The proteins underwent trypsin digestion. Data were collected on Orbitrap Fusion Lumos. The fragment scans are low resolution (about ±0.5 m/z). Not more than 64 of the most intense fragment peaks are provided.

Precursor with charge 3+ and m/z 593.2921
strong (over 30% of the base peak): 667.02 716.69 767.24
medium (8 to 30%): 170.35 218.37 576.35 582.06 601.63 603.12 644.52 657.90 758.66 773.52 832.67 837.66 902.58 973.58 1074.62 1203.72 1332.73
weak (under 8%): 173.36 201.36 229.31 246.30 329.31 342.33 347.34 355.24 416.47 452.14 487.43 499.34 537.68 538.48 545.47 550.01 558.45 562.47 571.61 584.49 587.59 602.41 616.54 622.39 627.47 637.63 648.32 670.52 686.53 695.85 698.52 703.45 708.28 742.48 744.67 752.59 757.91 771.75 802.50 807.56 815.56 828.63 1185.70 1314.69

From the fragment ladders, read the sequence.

The precursor ion at m/z 593.2921 carries charge 3+, so its neutral mass is 1776.854 Da.

For the y series, read from the C-terminus and start from water plus a proton (19.018):
y? 416.47: +397.45 = an unresolved gap
y? 545.47: +129.00 = E
y? 644.52: +99.05 = V
y? 773.52: +129.00 = E
y? 902.58: +129.06 = E
y? 973.58: +71.00 = A
y? 1074.62: +101.04 = T
y? 1203.72: +129.10 = E
y? 1332.73: +129.01 = E
Remainder from the last y ion to MH+: 445.13 = an unresolved gap

b ladder from the N-terminus, baseline proton = 1.007:
b2 246.30: +245.29 = a gap (could be M + N, in either order)
b3 347.34: +101.04 = T

Between the cleavages of b 347.34 and y 1332.73, by the precursor mass: 98.80 = V

Partial sequence: [gap 245.29]TVEETAEEVE[gap 397.45].

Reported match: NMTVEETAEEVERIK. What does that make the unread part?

The gap of 245.29 is NM, calculated 245.083.
The gap of 397.45 is RIK, calculated 397.280.
Peptide mass: 1776.856 Da (calculated).

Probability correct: 99%
Fragment matches: y13 2+ 767.24, y12 2+ 716.69, y11 2+ 667.02, y11 1332.73, y9 1074.62, y7 902.58, y6 773.52, y11-H2O 2+ 657.90, y8 973.58, y10 1203.72, y14 2+ 832.67, y5 644.52, y4 545.47, b2 246.30, y11-H2O 1314.69, y8 2+ 487.43, y3 416.47, y5-NH3 627.47, y10-H2O 1185.70, b3 347.34